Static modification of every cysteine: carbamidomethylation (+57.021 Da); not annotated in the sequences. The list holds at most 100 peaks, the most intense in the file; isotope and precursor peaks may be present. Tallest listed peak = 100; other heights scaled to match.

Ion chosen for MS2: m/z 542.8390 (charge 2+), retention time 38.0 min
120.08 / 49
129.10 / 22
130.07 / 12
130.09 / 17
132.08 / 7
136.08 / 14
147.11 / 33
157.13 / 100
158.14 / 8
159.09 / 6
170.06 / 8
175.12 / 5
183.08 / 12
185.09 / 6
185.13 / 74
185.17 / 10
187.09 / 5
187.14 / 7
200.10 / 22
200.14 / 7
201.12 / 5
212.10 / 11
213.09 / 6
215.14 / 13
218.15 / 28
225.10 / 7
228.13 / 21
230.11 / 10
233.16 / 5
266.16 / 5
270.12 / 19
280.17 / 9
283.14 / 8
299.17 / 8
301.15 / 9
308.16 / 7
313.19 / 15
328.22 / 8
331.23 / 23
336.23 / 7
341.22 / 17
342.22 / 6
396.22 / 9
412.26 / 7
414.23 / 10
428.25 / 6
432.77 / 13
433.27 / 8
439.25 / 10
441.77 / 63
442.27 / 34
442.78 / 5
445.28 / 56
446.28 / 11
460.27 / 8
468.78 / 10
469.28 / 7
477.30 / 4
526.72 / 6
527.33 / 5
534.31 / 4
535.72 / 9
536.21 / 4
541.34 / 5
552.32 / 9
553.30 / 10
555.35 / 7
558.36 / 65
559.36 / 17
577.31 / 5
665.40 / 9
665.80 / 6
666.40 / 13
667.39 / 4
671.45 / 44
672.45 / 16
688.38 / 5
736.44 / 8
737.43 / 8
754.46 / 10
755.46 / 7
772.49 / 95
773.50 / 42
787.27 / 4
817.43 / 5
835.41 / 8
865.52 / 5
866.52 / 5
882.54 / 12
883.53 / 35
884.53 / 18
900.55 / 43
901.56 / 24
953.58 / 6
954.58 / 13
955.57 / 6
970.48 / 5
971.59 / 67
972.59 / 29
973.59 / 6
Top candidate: IAQTLLNLAK, probability 99%
Modifications: none
Chemical formula: C49H89N13O14
Precursor error: -1.6 ppm
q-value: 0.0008
Protein: cAMP-activated global transcriptional regulator CRP (crp, P0ACK0)
Taxon: Escherichia coli
Neutral mass: 1083.663 Da
Residues the ladder does not order: none
Explained peaks:
- y1-H2O, 129.10
- y1-NH3, 130.09
- y1, 147.11
- a2, 157.13
- a2 iso1, 158.14
- b2, 185.13
- int TL-CO, 187.14
- int AQ, 200.10
- y2-H2O, 200.14
- y2-NH3, 201.12
- int QT-H2O, 212.10
- int TL, 215.14
- y2, 218.15
- int LN, 228.13
- int QT, 230.11
- int AQT-H2O, 283.14
- int NLA, 299.17
- int AQT, 301.15
- b3, 313.19
- int TLL, 328.22
- y3, 331.23
- y6²⁺, 336.23
- int LLN, 341.22
- int LLN iso1, 342.22
- b4-H2O, 396.22
- int LNLA, 412.26
- b4, 414.23
- y4-NH3, 428.25
- y8-H2O²⁺, 441.77
- y8-H2O²⁺ iso1, 442.27
- y8-H2O²⁺ iso2, 442.78
- y4, 445.28
- y4 iso1, 446.28
- y9-H2O²⁺, 477.30
- y5, 558.36
- y5 iso1, 559.36
- y6, 671.45
- y6 iso1, 672.45
- b7-H2O, 736.44
- y7, 772.49
- y7 iso1, 773.50
- y8-H2O, 882.54
- y8-NH3, 883.53
- y8-NH3 iso1, 884.53
- y8, 900.55
- y8 iso1, 901.56
- y9-H2O, 953.58
- y9, 971.59
- y9 iso1, 972.59
- y9 iso2, 973.59

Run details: Organisms in this study: Escherichia coli and Saccharomyces cerevisiae. Cleaved with trypsin. Peptides were fragmented with HCD and the spectra were recorded on Orbitrap Exploris 480.